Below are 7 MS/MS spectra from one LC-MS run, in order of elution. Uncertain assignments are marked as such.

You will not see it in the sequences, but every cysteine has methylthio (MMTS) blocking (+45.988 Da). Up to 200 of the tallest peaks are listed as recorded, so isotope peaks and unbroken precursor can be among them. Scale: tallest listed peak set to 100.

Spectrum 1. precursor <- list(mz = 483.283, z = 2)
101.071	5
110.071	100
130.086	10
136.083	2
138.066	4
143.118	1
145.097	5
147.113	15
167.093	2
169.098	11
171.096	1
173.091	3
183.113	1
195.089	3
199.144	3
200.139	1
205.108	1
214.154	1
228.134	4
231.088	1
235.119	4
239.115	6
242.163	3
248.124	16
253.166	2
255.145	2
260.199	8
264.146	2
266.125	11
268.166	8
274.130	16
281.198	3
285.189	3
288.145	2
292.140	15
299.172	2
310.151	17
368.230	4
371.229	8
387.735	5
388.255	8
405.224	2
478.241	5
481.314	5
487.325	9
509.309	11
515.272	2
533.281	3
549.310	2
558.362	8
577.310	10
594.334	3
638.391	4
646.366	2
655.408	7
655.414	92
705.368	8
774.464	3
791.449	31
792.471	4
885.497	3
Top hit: MFKGLQIK isolated at M+1 (confidence 0.45)
Assignments: 147.113 (y1), 260.199 (y2), 388.255 (y3), 558.362 (y5), 577.310 (b5), 705.368 (b6), 130.086 (y1-NH3), 371.229 (y3-NH3), 101.071 (imm. Q)

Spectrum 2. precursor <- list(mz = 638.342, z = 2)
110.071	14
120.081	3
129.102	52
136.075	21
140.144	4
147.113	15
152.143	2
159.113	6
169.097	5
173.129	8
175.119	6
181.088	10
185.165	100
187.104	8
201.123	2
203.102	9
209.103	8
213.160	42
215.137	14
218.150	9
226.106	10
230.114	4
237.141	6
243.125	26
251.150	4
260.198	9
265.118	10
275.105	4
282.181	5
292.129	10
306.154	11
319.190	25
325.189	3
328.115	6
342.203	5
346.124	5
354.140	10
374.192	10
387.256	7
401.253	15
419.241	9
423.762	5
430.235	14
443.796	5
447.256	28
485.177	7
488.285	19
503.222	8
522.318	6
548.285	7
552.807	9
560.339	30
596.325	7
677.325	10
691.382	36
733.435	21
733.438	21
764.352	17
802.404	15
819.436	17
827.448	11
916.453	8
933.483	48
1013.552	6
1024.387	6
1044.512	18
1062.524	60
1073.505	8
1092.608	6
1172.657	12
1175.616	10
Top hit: VLENQMIQTAK isolated at M+1 (confidence 0.99)
Formula: C54H95N15O18S | Monoisotopic mass: 1273.6700 Da | Intensity explained: 48%
Assignments: 147.113 (y1), 218.150 (y2), 447.256 (y4), 560.339 (y5), 691.382 (y6), 819.436 (y7), 933.483 (y8), 1062.524 (y9), 1175.616 (y10), 213.160 (b2), 342.203 (b3), 129.102 (y1-H2O), 201.123 (y2-NH3), 916.453 (y8-NH3), 1044.512 (y9-H2O), 185.165 (a2), 230.114 (QT internal)

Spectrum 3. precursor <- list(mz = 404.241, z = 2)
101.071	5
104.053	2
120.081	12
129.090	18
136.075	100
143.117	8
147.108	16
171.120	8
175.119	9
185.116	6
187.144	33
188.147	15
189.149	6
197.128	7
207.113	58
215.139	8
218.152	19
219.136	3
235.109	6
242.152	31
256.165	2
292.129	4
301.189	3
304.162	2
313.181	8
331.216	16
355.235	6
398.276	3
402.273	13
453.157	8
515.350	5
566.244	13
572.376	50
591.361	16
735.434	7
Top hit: AYGIALAK isolated at M+1 (confidence 0.98)
Formula: C38H63N9O10 | Monoisotopic mass: 805.4698 Da | Intensity explained: 57%
Assignments: 218.152 (y2), 402.273 (y4), 515.350 (y5), 572.376 (y6), 735.434 (y7), 235.109 (b2), 292.129 (b3), 207.113 (a2), 242.152 (GIA internal), 256.165 (ALA internal), 355.235 (GIAL internal), 136.075 (imm. Y)

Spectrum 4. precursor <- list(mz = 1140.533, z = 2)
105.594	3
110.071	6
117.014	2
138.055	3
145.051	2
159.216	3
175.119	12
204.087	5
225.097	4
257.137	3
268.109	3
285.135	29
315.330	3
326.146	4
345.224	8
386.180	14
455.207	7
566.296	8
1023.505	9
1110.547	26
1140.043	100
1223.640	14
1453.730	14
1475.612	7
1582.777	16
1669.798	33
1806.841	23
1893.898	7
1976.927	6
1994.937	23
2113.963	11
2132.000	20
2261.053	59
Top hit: FHTSHSETELSSLEQYVER isolated at M+1 (confidence 0.99)
Formula: C98H147N27O36 | Monoisotopic mass: 2278.0502 Da | Intensity explained: 80%
Assignments: 175.119 (y1), 566.296 (y4), 1023.505 (y8), 1110.547 (y9), 1223.640 (y10), 1453.730 (y12), 1582.777 (y13), 1669.798 (y14), 1806.841 (y15), 1893.898 (y16), 1994.937 (y17), 2132.000 (y18), 285.135 (b2), 386.180 (b3), 1976.927 (y17-H2O), 2113.963 (y18-H2O), 455.207 (b4-H2O), 257.137 (a2), 1140.043 (prec++), 225.097 (SH internal), 326.146 (HTS internal), 110.071 (imm. H)

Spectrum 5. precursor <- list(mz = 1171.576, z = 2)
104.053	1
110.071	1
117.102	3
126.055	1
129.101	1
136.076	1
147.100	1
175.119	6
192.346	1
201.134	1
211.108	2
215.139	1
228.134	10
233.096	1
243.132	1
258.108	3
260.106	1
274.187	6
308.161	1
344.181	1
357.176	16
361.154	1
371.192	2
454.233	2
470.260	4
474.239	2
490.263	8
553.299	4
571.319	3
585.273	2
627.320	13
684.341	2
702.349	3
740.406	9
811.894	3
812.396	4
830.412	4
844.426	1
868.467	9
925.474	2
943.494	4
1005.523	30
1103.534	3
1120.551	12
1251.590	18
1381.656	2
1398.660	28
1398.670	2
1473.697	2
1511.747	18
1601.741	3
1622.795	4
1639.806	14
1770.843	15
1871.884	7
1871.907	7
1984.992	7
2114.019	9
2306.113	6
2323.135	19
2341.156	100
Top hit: VQELTMQLFMDHQLHSEVR isolated at M+1 (confidence 0.99)
Formula: C101H161N29O31S2 | Monoisotopic mass: 2340.1355 Da | Intensity explained: 87%
Assignments: 175.119 (y1), 274.187 (y2), 490.263 (y4), 627.320 (y5), 740.406 (y6), 868.467 (y7), 1005.523 (y8), 1120.551 (y9), 1251.590 (y10), 1398.660 (y11), 1511.747 (y12), 1639.806 (y13), 1770.843 (y14), 1871.884 (y15), 1984.992 (y16), 2114.019 (y17), 228.134 (b2), 357.176 (b3), 470.260 (b4), 702.349 (b6), 830.412 (b7), 943.494 (b8), 1473.697 (b12), 1601.741 (b13), 1103.534 (y9-NH3), 811.894 (y13-NH3++), 211.108 (b2-NH3), 553.299 (b5-H2O), 684.341 (b6-H2O), 812.396 (b7-H2O), 925.474 (b8-H2O), 2341.156 (prec), 215.139 (LT internal), 233.096 (TM internal), 258.108 (QE internal), 260.106 (MQ internal), 344.181 (ELT internal), 361.154 (TMQ internal), 371.192 (QEL internal), 474.239 (LTMQ internal), 104.053 (imm. M), 110.071 (imm. H)

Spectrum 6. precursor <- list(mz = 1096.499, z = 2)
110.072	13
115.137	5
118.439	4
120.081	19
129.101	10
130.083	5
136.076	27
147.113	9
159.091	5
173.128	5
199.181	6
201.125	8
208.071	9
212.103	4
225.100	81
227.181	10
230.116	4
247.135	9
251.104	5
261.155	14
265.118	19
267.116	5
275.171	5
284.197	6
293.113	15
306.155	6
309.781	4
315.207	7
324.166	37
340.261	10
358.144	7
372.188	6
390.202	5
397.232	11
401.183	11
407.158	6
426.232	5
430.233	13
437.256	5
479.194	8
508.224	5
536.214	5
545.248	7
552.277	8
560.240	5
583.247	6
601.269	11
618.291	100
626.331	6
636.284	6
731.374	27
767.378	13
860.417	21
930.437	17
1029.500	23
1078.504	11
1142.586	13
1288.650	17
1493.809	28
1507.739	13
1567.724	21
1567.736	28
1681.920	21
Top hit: EYFGGYGEVESIELPMENK isolated at M+1 (confidence 0.90)
Formula: C98H143N21O34S | Monoisotopic mass: 2189.9827 Da | Intensity explained: 38%
Assignments: 147.113 (y1), 261.155 (y2), 390.202 (y3), 618.291 (y5), 731.374 (y6), 860.417 (y7), 1288.650 (y11), 293.113 (b2), 129.101 (y1-H2O), 372.188 (y3-H2O), 601.269 (y5-NH3), 479.194 (b4-H2O), 536.214 (b5-H2O), 265.118 (a2), 358.144 (PME internal), 407.158 (GYGE internal), 120.081 (imm. F), 136.076 (imm. Y)

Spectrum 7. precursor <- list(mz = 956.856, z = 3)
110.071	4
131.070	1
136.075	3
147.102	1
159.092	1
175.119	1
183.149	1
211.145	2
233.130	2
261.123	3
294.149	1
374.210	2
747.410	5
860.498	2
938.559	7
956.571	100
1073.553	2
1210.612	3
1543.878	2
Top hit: YPLMAGAAANIHIINNAASILPSAVVM[Oxidation]K isolated at M+2 (confidence 0.85)
Formula: C128H212N34O36S2 | Monoisotopic mass: 2865.5245 Da | Intensity explained: 22%
Assignments: 294.149 (y2), 747.410 (y7), 860.498 (y8), 1543.878 (y15), 261.123 (b2), 374.210 (b3), 1073.553 (b11), 1210.612 (b12), 233.130 (a2), 183.149 (PL-CO internal), 211.145 (PL internal), 110.071 (imm. H), 136.075 (imm. Y)

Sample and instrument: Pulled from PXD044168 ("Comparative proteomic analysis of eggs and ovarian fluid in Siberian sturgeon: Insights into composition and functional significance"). The sample material stems from Acipenser baerii. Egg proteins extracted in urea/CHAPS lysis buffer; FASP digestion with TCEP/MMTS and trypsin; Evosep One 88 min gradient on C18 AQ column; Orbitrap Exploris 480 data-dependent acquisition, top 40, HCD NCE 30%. enzyme=trypsin. Acquisition instrument: Orbitrap Exploris 480.